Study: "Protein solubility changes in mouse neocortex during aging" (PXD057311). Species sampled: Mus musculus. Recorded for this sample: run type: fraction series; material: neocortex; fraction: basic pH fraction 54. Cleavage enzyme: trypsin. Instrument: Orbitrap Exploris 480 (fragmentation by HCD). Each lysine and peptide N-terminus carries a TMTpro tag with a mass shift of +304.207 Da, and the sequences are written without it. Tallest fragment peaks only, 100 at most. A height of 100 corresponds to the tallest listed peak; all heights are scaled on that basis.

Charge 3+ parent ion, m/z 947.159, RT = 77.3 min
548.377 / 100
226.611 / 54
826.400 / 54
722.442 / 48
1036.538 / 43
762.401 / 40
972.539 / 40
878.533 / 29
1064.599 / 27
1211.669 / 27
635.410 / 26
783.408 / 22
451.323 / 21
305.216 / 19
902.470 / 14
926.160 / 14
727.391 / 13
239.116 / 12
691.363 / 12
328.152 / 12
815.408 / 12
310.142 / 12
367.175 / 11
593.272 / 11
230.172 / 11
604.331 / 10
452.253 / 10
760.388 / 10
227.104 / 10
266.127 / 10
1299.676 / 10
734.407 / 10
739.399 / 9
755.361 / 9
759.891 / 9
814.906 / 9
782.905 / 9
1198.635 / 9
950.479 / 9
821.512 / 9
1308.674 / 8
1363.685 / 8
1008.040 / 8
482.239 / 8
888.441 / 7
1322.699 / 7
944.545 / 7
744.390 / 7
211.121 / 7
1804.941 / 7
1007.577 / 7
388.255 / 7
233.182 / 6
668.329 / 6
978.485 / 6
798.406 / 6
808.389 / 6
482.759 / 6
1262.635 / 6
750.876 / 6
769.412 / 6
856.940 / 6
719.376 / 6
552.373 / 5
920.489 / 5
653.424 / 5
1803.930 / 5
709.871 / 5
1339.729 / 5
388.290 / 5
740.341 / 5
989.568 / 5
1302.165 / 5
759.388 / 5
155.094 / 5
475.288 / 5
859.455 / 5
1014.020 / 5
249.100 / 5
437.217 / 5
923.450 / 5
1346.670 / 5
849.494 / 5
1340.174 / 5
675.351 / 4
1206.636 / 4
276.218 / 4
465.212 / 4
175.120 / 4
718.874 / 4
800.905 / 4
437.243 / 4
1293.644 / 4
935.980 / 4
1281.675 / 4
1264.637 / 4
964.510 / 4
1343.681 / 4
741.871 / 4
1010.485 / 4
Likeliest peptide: M[Oxidation]SESAPLPETHQFGEGVSSPK (almost certain)
PTMs: oxidation on M1
Calculated mass: 2838.4355 Da
Cleavages seen: 18 of 20
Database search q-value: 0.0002
Source protein: Neurosecretory protein VGF (Vgf, Q0VGU4)
Protein's organism: Mus musculus
Neutral mass: 2838.455 Da
Peak labels: y1 +K 451.323, y2 +P 548.377, y3 +S 635.410, y4 +S 722.442, y5 +V 821.512, y6 +G 878.533, y7 +E 1007.577, y8 +G 1064.599, y9 +F 1211.669, y10 +Q 1339.729, y14 1803.930, y14^2 902.470, b1 +M[Oxidation] 452.253, b3 +SE 668.329, b4 +S 755.361, b5 +A 826.400, b6 +P 923.450, b7 +L 1036.538, b9 +PE 1262.635, b10 +T 1363.685, b11^2 +H 750.876, b12^2 +Q 814.906, b13^2 +F 888.441, y7-H2O 989.568, y10-NH3 1322.699, b2-CH4SO 475.288, b3-CH4SO 604.331, b4-CH4SO 691.363, b5-CH4SO 762.401, b5-H2O 808.389, b6-CH4SO 859.455, b7-CH4SO 972.539, b9-CH4SO 1198.635, b10-CH4SO 1299.676, b11-H2O^2 741.871, a5 798.406, int(TH-CO) 211.121, int(PE) 227.104, int(TH) 239.116, int(HQ) 266.127, int(PET-H2O) 310.142, int(PET) 328.152, int(THQ) 367.175, int(PLPE) 437.243, int(PETH) 465.212, int(PETHQ) 593.272, int(PLPETH) 675.351, int(PETHQF) 740.341, tag ion 305.216, b12^2 isotope 815.408, y14 isotope 1804.941